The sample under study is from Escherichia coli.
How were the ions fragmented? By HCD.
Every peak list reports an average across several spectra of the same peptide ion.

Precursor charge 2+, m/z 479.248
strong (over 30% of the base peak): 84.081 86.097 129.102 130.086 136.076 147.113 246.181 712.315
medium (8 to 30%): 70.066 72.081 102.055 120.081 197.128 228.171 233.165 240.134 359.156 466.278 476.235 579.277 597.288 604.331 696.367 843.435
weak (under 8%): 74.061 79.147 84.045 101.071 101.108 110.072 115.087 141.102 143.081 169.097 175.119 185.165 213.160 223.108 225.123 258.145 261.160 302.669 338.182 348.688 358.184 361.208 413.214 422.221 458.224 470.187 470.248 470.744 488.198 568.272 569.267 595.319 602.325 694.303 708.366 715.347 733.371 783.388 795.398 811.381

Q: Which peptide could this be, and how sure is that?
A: {"Q[Gln->pyro-Glu]LEKDDVK": "almost certain, 99%"}

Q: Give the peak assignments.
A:
  72.081 imm V
  84.045 a1+
  84.081 imm K-NH3
  86.097 imm L/I
  101.108 imm K
  102.055 imm E
  129.102 y1-H2O+
  130.086 y1-NH3+
  147.113 y1+
  197.128 a2+
  225.123 b2+
  228.171 y2-H2O+
  240.134 int(EK-H2O)
  246.181 y2+
  258.145 int(EK)
  302.669 y5++
  358.184 y6-H2O++
  359.156 int(KDD)
  361.208 y3+
  458.224 y4-H2O+
  476.235 y4+
  488.198 int(EKDD)
  579.277 b5-H2O+
  597.288 b5+
  604.331 y5+
  694.303 b6-H2O+
  712.315 b6+
  733.371 y6+
  783.388 a7+
  811.381 b7+